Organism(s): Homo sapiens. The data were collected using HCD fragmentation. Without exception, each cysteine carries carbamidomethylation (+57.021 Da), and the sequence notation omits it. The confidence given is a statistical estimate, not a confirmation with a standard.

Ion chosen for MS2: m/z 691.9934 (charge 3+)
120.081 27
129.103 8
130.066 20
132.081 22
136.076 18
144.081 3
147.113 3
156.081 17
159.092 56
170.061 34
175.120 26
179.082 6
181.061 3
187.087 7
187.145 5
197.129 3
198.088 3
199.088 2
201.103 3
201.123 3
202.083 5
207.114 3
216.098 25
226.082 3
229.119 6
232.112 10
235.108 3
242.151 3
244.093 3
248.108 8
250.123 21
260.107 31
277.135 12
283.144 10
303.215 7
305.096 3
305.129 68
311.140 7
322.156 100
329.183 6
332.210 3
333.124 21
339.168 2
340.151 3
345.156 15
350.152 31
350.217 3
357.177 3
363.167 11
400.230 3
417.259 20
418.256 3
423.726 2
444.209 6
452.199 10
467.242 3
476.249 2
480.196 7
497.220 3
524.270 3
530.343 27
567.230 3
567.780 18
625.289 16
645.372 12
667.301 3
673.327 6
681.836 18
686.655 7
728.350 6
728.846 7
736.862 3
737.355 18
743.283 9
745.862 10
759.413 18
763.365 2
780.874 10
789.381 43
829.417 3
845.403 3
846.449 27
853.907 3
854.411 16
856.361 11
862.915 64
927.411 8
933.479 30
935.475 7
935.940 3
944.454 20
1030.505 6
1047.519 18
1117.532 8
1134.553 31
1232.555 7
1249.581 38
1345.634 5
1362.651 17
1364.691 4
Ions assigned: 120.081 imm(F), 136.076 imm(Y), 159.092 imm(W), 175.120 y1, 198.088 internal SQ-H2O, 201.123 internal LD-CO, 202.083 internal SN, 207.114 internal FS-CO, 216.098 internal SQ, 229.119 internal LD, 235.108 internal FS, 242.151 internal QL, 283.144 internal YF-CO, 303.215 y2, 311.140 internal YF, 322.156 a2, 329.183 internal SQL, 345.156 internal FSQ-H2O, 350.152 b2, 357.177 internal QLD, 363.167 internal FSQ, 400.230 y3-NH3, 417.259 y3, 423.726 y7 2+, 444.209 internal SQLD, 467.242 y8 2+, 476.249 internal FSQL, 497.220 b3, 524.270 y9 2+, 530.343 y4, 567.780 y10 2+, 625.289 y11 2+, 645.372 y5, 673.327 y12-NH3 2+, 681.836 y12 2+, 736.862 y13-H2O 2+, 737.355 y13-NH3 2+, 745.862 y13 2+, 759.413 y6, 780.874 y14-NH3 2+, 789.381 y14 2+, 829.417 y7-NH3, 846.449 y7, 853.907 y15-H2O 2+, 854.411 y15-NH3 2+, 862.915 y15 2+, 933.479 y8, 935.940 y16-NH3 2+, 944.454 y16 2+, 1047.519 y9, 1117.532 y10-NH3, 1134.553 y10, 1232.555 y11-NH3, 1249.581 y11, 1345.634 y12-NH3
Sequences that fit:
1. WYFSQLDSNSSNDINKR - 0.99
Modifications: none; Chemical formula: C90H132N26O31; Calculated mass: 2072.9552 Da; Precursor mass error: +1.5 ppm; Share of listed intensity explained: 67%; Cleavages seen: 16 of 16; Protein: SPARC-related modular calcium-binding protein 1 (SMOC1, Q9H4F8); Protein positions: 366-382; Species: Homo sapiens; Measured neutral mass: 2072.958 Da